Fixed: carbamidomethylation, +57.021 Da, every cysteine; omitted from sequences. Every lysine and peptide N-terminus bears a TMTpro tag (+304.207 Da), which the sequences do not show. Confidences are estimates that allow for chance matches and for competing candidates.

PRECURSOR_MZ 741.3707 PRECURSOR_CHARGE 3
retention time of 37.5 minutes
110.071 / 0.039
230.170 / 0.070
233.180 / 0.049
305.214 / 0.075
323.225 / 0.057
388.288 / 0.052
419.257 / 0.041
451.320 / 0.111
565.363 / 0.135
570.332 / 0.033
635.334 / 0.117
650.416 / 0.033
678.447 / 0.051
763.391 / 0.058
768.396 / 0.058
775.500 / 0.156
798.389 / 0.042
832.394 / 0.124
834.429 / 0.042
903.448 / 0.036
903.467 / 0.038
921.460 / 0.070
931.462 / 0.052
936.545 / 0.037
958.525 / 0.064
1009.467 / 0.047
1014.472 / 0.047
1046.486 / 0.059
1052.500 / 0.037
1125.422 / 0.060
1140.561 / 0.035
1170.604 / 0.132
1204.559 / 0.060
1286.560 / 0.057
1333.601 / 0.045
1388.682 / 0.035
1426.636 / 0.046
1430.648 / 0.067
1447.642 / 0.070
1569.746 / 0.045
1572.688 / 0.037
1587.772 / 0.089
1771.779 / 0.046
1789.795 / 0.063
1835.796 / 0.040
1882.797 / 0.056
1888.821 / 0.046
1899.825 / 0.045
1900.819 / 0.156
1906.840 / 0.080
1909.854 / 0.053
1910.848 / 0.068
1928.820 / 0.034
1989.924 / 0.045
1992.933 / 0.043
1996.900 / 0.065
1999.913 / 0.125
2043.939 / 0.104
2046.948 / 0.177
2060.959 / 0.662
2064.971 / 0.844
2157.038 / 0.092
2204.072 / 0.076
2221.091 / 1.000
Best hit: NTDQASMPDNTAAQK + a sodium ion in place of a proton (+21.982 Da) (site open)
Confidence: 0.90
Precursor neutral mass: 2221.090 Da
Assigned peaks:
110.071 / 0.039 "?"
230.170 / 0.070 "?"
233.180 / 0.049 "?"
305.214 / 0.075 "cleaved tag"
323.225 / 0.057 "?"
388.288 / 0.052 "?"
419.257 / 0.041 "b1"
451.320 / 0.111 "y1"
565.363 / 0.135 "?"
570.332 / 0.033 "?"
635.334 / 0.117 "b3"
650.416 / 0.033 "y3"
678.447 / 0.051 "?"
763.391 / 0.058 "b4"
768.396 / 0.058 "?"
775.500 / 0.156 "?"
798.389 / 0.042 "?"
832.394 / 0.124 "?"
834.429 / 0.042 "b5"
903.448 / 0.036 "b6-H2O"
903.467 / 0.038 "?"
921.460 / 0.070 "b6"
931.462 / 0.052 "?"
936.545 / 0.037 "y6"
958.525 / 0.064 "?"
1009.467 / 0.047 "?"
1014.472 / 0.047 "?"
1046.486 / 0.059 "?"
1052.500 / 0.037 "b7"
1125.422 / 0.060 "?"
1140.561 / 0.035 "?"
1170.604 / 0.132 "y8"
1204.559 / 0.060 "?"
1286.560 / 0.057 "b9"
1333.601 / 0.045 "?"
1388.682 / 0.035 "y10"
1426.636 / 0.046 "?"
1430.648 / 0.067 "?"
1447.642 / 0.070 "?"
1569.746 / 0.045 "?"
1572.688 / 0.037 "b12"
1587.772 / 0.089 "y12"
1771.779 / 0.046 "b14"
1789.795 / 0.063 "?"
1835.796 / 0.040 "?"
1882.797 / 0.056 "?"
1888.821 / 0.046 "?"
1899.825 / 0.045 "?"
1900.819 / 0.156 "?"
1906.840 / 0.080 "?"
1909.854 / 0.053 "?"
1910.848 / 0.068 "?"
1928.820 / 0.034 "?"
1989.924 / 0.045 "?"
1992.933 / 0.043 "?"
1996.900 / 0.065 "?"
1999.913 / 0.125 "?"
2043.939 / 0.104 "?"
2046.948 / 0.177 "?"
2060.959 / 0.662 "?"
2064.971 / 0.844 "?"
2157.038 / 0.092 "?"
2204.072 / 0.076 "?"
2221.091 / 1.000 "?"

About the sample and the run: The sample comes from Rattus norvegicus. Recorded for this sample: material: hippocampus; time: aged (70 weeks old at start); tmt mix: ethanol gavage and water gavage rats; fraction: 17. Peptides were produced with trypsin as the protease. Spectrometer: Q Exactive HF.